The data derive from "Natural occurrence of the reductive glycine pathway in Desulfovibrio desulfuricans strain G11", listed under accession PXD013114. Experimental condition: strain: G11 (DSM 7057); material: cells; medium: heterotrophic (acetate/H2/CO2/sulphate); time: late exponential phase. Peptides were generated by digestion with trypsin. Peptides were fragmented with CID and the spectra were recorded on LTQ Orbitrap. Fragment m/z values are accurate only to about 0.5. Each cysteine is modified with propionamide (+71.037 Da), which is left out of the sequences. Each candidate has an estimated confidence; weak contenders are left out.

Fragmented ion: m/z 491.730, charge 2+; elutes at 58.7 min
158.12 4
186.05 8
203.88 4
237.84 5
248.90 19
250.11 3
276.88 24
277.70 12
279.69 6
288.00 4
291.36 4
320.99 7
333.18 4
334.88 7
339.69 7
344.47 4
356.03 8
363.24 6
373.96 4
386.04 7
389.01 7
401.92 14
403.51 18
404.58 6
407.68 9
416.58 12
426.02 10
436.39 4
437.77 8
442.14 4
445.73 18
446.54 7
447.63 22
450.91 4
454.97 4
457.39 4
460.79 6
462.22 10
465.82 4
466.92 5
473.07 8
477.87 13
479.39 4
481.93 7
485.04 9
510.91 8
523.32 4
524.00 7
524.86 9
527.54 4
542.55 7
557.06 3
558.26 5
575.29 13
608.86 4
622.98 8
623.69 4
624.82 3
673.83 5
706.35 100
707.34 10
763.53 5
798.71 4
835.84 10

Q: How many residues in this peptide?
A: 8 amino acid residues.

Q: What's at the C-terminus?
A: Lysine, K.

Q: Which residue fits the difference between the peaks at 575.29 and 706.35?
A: Observed 131.06, residue mass 131.04, matched to methionine (M).

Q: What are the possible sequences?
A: FEMLEADK (confidence 95%)

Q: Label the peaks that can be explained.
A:
333.18: y_3
462.22: y_4
575.29: y_5
706.35: y_6
276.88: b_2
558.26: y_5-17
707.34: y_6+i

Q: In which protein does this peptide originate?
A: Adenylyl-sulfate reductase subunit beta (aprB, A0ABQ0E4E0), residues 146 to 153.